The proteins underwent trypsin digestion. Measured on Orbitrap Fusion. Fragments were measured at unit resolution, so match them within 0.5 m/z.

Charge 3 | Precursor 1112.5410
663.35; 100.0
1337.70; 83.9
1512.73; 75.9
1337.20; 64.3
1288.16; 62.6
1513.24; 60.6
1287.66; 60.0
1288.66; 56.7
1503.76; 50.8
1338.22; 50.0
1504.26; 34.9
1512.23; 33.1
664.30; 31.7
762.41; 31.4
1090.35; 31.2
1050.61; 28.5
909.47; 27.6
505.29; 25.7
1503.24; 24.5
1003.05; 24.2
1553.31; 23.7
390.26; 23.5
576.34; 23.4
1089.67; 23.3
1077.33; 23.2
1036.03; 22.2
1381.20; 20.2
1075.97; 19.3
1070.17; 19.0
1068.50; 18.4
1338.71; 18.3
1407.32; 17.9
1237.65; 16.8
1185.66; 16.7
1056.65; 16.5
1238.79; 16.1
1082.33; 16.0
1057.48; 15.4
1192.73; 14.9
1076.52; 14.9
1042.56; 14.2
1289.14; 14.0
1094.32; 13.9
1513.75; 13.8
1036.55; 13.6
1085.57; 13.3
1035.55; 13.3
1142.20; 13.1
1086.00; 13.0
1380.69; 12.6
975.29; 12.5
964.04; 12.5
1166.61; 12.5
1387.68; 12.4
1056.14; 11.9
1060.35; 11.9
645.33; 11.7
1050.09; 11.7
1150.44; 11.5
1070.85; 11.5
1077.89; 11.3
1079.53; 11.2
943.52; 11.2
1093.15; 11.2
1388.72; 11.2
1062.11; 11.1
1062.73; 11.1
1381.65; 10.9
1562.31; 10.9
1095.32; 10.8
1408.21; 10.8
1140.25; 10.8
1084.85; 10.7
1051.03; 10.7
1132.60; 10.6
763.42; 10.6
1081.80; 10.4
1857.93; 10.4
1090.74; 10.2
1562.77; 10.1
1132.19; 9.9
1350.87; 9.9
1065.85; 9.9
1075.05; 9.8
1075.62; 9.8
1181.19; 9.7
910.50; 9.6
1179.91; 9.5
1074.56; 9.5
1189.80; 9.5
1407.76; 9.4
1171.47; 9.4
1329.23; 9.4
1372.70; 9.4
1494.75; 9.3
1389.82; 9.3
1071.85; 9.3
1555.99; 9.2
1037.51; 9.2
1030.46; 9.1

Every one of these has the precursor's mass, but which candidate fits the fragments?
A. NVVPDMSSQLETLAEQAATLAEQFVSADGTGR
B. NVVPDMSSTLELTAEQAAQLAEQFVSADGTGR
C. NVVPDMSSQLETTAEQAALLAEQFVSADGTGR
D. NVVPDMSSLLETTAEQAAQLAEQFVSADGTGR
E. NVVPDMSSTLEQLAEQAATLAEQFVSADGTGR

Choice D, NVVPDMSSLLETTAEQAAQLAEQFVSADGTGR. How many b and y ions does each candidate match? 15 for A, 15 for B, 15 for C, 19 for D and 12 for E.

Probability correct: 0.99
Fragment assignments:
ion	m/z
y7	663.35
b25 2+	1337.20
b24 2+	1287.66
y29 2+	1512.23
y7 M+1	664.30
y8	762.41
y9	909.47
y5	505.29
y4	390.26
y6	576.34
y21 2+	1075.97
b27-H2O 2+	1407.32
y12	1237.65
b11	1185.66
b10	1056.65
y12 M+1	1238.79
b21 2+	1085.57
b26 2+	1380.69
y19 2+	975.29
y11	1166.61
b13	1387.68
y7-H2O	645.33
b20 2+	1050.09
b22 2+	1150.44
b9	943.52
b13 M+1	1388.72
y8 M+1	763.42
b18	1857.93
y9 M+1	910.50
y10	1037.51